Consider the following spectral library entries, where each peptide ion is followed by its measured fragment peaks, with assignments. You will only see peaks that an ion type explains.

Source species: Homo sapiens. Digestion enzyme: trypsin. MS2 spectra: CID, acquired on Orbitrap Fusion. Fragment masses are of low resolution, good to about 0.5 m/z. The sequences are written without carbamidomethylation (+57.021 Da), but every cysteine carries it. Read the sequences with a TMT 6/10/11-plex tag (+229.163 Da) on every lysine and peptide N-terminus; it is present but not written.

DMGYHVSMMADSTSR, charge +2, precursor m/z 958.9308
1. 345.26 = 23 [b1]
2. 450.22 = 73 [y4]
3. 476.25 = 10 [b2]
4. 533.32 = 17 [b3]
5. 565.21 = 8 [y5]
6. 636.28 = 8 [y6]
7. 668.26 = 27 [a4]
8. 696.26 = 36 [b4]
9. 734.23 = 12 [b11^2+]
10. 767.26 = 12 [y7]
11. 786.69 = 13 [y14^2+]
12. 805.24 = 15 [a5]
13. 833.25 = 59 [b5]
14. 880.55 = 7 [y8-H2O]
15. 898.25 = 20 [y8]
16. 904.26 = 19 [a6]
17. 932.38 = 100 [b6]
18. 949.74 = 52 [parent-H2O^2+]
19. 985.25 = 76 [y9]
20. 1019.25 = 11 [b7]
21. 1084.14 = 38 [y10]
22. 1085.05 = 10 [y10 M+1]
23. 1221.23 = 49 [y11]
24. 1222.26 = 11 [y11 M+1]
25. 1281.33 = 12 [b9]
26. 1352.47 = 7 [b10]
27. 1384.44 = 16 [y12]
28. 1441.63 = 31 [y13]
29. 1449.54 = 8 [b11-H2O]
30. 1467.62 = 95 [b11]
31. 1468.71 = 18 [b11 M+1]
32. 1572.74 = 48 [y14]
33. 1573.68 = 7 [y14 M+1]
Estimated probability: 99%

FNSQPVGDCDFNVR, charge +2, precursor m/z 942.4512
1. 377.23 = 12 [b1]
2. 491.30 = 17 [b2 or y8^2+]
3. 535.34 = 84 [y4]
4. 536.31 = 39 [y4 M+1]
5. 578.28 = 22 [b3]
6. 688.25 = 11 [b4-H2O]
7. 706.29 = 81 [b4]
8. 810.19 = 100 [y6]
9. 885.19 = 13 [b6-NH3]
10. 902.19 = 39 [b6]
11. 907.11 = 18 [y7-H2O]
12. 925.24 = 24 [y7]
13. 926.19 = 13 [y7 M+1]
14. 934.14 = 56 [parent-NH3^2+]
15. 982.19 = 28 [y8]
16. 1074.17 = 64 [b8]
17. 1178.18 = 71 [y10]
18. 1349.35 = 36 [b10]
Estimated probability: 99%

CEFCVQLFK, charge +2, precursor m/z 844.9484
1. 362.30 = 17 [a1]
2. 376.32 = 70 [y1]
3. 390.17 = 32 [b1]
4. 491.24 = 32 [a2]
5. 519.28 = 62 [b2]
6. 523.36 = 86 [y2]
7. 636.47 = 58 [y3]
8. 638.33 = 16 [a3]
9. 666.31 = 42 [b3]
10. 764.41 = 73 [y4]
11. 765.51 = 17 [y4 M+1]
12. 798.22 = 25 [a4]
13. 863.42 = 42 [y5]
14. 925.18 = 64 [b5]
15. 1023.31 = 73 [y6]
16. 1053.24 = 100 [b6]
17. 1054.43 = 26 [b6 M+1]
18. 1170.43 = 83 [y7]
19. 1171.44 = 21 [y7 M+1]
20. 1299.45 = 36 [y8]
21. 1313.41 = 67 [b8]
22. 1314.46 = 31 [b8 M+1]
Estimated probability: 99%

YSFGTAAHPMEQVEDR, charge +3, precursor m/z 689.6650
1. 502.42 = 22 [y8^2+]
2. 532.94 = 33 [b8^2+]
3. 571.08 = 11 [y9^2+]
4. 646.15 = 10 [y5]
5. 647.05 = 24 [b10^2+]
6. 711.41 = 10 [b11^2+]
7. 767.14 = 7 [b5-H2O]
8. 775.39 = 23 [b12^2+ or y6]
9. 785.22 = 9 [b5]
10. 824.64 = 5 [b13^2+]
11. 856.25 = 15 [b6]
12. 889.47 = 30 [b14^2+]
13. 906.19 = 10 [y7]
14. 927.26 = 67 [b7]
15. 946.85 = 23 [b15^2+]
16. 1003.26 = 100 [y8]
17. 1004.42 = 25 [y8 M+1]
18. 1064.20 = 14 [b8]
19. 1065.22 = 6 [b8 M+1]
Estimated probability: 99%

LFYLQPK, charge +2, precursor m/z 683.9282
1. 315.30 = 8 [a1]
2. 343.27 = 23 [b1]
3. 376.30 = 17 [y1]
4. 473.38 = 82 [y2]
5. 474.35 = 9 [y2 M+1]
6. 490.39 = 19 [b2]
7. 583.28 = 7 [y3-H2O]
8. 584.34 = 15 [y3-NH3]
9. 601.71 = 25 [y3]
10. 625.43 = 6 [a3]
11. 653.31 = 40 [b3]
12. 675.04 = 19 [parent-H2O^2+]
13. 714.36 = 17 [y4]
14. 766.47 = 33 [b4]
15. 877.33 = 20 [y5 or b5-NH3]
16. 894.47 = 100 [b5]
Estimated probability: 99%